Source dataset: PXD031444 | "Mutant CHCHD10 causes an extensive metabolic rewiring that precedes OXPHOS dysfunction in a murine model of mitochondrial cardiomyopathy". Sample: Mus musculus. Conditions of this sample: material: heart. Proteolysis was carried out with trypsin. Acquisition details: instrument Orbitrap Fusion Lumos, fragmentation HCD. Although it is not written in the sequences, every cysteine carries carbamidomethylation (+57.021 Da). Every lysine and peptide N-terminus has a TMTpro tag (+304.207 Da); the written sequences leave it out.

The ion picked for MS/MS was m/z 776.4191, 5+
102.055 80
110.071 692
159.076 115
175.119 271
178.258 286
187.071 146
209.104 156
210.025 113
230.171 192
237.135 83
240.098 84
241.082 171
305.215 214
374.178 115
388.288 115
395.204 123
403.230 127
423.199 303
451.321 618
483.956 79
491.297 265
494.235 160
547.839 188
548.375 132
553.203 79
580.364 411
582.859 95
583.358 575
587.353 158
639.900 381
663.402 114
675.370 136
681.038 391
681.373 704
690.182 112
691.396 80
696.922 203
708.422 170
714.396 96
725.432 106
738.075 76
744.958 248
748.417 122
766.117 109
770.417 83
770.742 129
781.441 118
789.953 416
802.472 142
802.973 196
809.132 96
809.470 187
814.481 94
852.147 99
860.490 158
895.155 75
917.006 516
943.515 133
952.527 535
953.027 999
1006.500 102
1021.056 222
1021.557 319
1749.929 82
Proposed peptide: KEDIAINGEVEGKEEEEQETQEK
Confidence: 0.99
Runners-up: -
Modifications: only the fixed ones; Calculated monoisotopic mass: 3877.0587 Da; Precursor mass error: +0.1 ppm; From protein: Neurofilament medium polypeptide (Nefm, P08553); Observed mass: 3877.059 Da
Peak labels: 451.321 -> y1, 583.358 -> b5++, 789.953 -> b9++, 580.364 -> y2, 639.900 -> b6++, 491.297 -> b3++, 305.215 -> cleaved tag, 696.922 -> b7++, 547.839 -> b4++, 809.470 -> y4, 708.422 -> y3, 748.417 -> EGKE internal, 781.441 -> b9-NH3++, 766.117 -> b13+++, 725.432 -> b8++, 852.147 -> b15+++, 809.132 -> b14+++, 691.396 -> y3-NH3, 102.055 -> immonium E, 895.155 -> b16+++